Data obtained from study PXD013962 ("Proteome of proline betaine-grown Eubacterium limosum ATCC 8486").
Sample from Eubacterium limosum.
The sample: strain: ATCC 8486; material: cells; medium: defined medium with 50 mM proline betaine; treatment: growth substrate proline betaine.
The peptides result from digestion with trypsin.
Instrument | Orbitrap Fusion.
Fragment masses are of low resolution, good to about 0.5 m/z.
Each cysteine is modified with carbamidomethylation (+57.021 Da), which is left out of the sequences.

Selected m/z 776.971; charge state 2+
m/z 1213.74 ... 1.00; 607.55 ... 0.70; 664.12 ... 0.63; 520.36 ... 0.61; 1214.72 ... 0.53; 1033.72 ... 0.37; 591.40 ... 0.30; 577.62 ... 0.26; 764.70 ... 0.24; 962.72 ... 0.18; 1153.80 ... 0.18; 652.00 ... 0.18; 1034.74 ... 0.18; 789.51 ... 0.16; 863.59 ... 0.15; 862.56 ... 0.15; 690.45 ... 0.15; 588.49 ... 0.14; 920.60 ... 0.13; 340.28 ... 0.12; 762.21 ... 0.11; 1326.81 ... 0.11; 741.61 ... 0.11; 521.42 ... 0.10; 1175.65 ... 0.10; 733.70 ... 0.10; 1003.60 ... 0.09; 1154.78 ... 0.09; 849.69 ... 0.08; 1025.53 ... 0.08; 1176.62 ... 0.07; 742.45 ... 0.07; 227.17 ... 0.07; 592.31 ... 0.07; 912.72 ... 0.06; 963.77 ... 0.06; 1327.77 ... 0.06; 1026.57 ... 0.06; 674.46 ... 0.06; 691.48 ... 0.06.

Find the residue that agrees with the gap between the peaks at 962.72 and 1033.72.
Gap 71.00: alanine (A), residue mass 71.04.

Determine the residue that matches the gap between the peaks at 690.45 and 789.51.
A residue mass of 99.07, that of valine (V), matches the observed gap of 99.06.

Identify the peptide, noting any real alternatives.
LLLPIDVVVAPEFK [confident, 99%]

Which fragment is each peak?
227.17 b2 | 340.28 b3 | 520.36 y4 | 521.42 y4+i | 591.40 y5 | 592.31 y5+i | 607.55 y11^2 | 664.12 y12^2 | 690.45 y6 | 691.48 y6+i | 789.51 y7 | 863.59 b8 | 962.72 b9 | 963.77 b9+i | 1003.60 y9 | 1033.72 b10 | 1034.74 b10+i | 1213.74 y11 | 1214.72 y11+i | 1326.81 y12 | 1327.77 y12+i